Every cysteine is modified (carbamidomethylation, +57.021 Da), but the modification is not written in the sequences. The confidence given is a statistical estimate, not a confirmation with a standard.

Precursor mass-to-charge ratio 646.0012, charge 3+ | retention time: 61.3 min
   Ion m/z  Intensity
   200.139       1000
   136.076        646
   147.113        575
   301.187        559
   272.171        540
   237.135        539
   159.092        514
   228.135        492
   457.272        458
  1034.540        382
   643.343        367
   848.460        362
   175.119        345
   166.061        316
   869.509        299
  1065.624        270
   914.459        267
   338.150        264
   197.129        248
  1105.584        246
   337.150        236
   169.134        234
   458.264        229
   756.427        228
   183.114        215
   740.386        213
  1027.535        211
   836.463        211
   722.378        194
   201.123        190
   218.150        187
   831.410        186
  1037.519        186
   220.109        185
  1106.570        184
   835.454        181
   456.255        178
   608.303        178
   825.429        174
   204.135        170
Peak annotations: none
Proposed peptides: none found

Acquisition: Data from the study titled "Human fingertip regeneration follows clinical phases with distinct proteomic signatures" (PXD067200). The sample material stems from Homo sapiens. The sample: material: wound fluid; clinical group: fingertip amputation wound; treatment: silicone finger cap. The protease here was trypsin. Source instrument: Q Exactive HF.